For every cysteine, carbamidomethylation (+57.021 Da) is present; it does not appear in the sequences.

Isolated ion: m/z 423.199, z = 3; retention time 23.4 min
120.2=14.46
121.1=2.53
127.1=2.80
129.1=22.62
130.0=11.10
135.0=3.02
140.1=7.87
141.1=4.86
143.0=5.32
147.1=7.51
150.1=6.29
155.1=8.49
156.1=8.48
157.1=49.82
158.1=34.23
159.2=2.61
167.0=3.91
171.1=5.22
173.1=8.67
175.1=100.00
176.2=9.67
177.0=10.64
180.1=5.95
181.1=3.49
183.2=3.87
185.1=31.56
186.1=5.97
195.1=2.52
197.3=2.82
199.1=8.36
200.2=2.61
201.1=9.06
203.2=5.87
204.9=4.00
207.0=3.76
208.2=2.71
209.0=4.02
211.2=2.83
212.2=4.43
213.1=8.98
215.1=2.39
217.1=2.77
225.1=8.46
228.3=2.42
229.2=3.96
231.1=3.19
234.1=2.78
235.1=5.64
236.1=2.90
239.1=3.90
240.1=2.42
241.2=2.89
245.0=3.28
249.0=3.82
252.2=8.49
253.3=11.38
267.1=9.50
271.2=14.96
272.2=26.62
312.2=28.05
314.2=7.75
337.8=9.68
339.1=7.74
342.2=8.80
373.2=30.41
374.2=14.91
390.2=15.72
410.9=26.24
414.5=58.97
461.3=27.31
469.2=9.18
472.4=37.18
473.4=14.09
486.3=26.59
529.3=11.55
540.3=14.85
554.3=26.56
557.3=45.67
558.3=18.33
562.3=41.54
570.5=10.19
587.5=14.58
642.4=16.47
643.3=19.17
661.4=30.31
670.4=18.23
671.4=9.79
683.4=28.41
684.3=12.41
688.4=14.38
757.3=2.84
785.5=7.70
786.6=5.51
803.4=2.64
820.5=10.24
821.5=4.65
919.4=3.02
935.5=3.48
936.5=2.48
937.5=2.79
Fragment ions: 175.1: y1, 312.2: y2, 554.3: y4, 683.4: y5, 342.2: y5^2+, 820.5: y6, 410.9: y6^2+, 935.5: y7, 570.5: y9^2+, 129.1: b2, 414.5: b8^2+, 157.1: y1-H2O, 120.2: F immonium, 684.3: y5 iso1, 821.5: y6 iso1, 936.5: y7 iso1
Call: AGGFDHELEHR
Conf.: 0.99
Theoretical neutral mass: 1266.5741 Da | Explained intensity: 32% | Bond coverage: 8 of 10 | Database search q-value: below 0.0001 | Source protein: Acyl-CoA dehydrogenase (MSMEI_3175, I7FLM8) | Stretches of unproven order: A1-G2, G3-F4

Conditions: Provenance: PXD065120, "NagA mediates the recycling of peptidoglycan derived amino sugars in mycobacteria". Species sampled: Mycolicibacterium smegmatis. Whole-cell proteomics of Mycobacterium smegmatis wild type and a nagA deletion mutant grown in 7H9 medium to mid-exponential phase. The study asks how loss of the GlcNAc-6-P deacetylase NagA changes cell wall related protein abundance. Experimental condition: material: whole cells; medium: Middlebrook 7H9; time: mid-exponential phase (OD600 0.8); genotype: wild type. The digestion used trypsin. Data were collected on Orbitrap Fusion. Expect fragment mass errors of up to 0.5 m/z.